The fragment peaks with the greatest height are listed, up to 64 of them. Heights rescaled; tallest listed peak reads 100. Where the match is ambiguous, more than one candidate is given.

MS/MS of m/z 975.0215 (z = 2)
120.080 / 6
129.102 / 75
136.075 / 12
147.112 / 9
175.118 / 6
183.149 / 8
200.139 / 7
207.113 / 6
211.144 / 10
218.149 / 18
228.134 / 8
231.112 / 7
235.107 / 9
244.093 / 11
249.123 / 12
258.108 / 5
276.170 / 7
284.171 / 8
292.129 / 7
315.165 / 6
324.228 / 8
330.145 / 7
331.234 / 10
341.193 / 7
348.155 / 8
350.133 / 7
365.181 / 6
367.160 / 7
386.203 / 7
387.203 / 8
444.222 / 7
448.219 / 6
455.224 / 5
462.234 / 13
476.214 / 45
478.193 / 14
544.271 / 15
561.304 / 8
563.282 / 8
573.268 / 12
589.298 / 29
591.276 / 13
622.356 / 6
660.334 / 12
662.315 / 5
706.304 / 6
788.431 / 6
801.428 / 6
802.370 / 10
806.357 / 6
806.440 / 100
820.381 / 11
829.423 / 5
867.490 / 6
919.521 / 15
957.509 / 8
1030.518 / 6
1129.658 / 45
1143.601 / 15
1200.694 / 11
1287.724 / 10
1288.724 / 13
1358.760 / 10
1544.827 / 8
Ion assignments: 120.080 -> immonium F; 129.102 -> y1-H2O+; 147.112 -> y1+; 183.149 -> int PI-CO; 200.139 -> y2-H2O+; 207.113 -> int SF-CO; 211.144 -> int PI; 218.149 -> y2+; 235.107 -> int SF; 249.123 -> a2+; 258.108 -> int GEA; 276.170 -> int FK; 315.165 -> int KGE; 324.228 -> int PII; 330.145 -> int P(ox)SF-H2O; 331.234 -> y3+; 348.155 -> int P(ox)SF; 386.203 -> int KGEA; 387.203 -> b3-H2O+; 444.222 -> b4-H2O+; 462.234 -> b4+; 476.214 -> int P(ox)SFQ; 563.282 -> a5+; 573.268 -> b5-H2O+; 589.298 -> int P(ox)SFQI; 591.276 -> b5+; 660.334 -> int P(ox)SFQIA; 662.315 -> b6+; 788.431 -> y7-H2O+; 802.370 -> b8-H2O+; 806.440 -> y7+; 820.381 -> b8+; 919.521 -> y8+; 1030.518 -> b10+; 1129.658 -> y10+; 1143.601 -> b11+; 1200.694 -> y11+; 1287.724 -> y12+; 1288.724 -> y12+ M+1; 1358.760 -> y13+; 1544.827 -> y15+
Peptide call: EFKGEASAPIIP(ox)SFQIAK
Match confidence: 50%
Measured neutral mass: 1948.028 Da

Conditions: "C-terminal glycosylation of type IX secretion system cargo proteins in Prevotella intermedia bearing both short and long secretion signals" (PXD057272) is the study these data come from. The sample was prepared from Prevotella intermedia ATCC 25611 = DSM 20706. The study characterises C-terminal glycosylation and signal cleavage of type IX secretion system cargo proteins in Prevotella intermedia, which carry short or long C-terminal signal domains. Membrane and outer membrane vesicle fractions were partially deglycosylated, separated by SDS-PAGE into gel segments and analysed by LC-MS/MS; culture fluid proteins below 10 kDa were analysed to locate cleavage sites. Conditions of this sample: strain: ATCC 25611; medium: brain-heart infusion and tryptic soy broth with hemin, vitamin K and cysteine; time: 24 h growth. The enzyme used for digestion was trypsin. Instrument used: Orbitrap Fusion Lumos.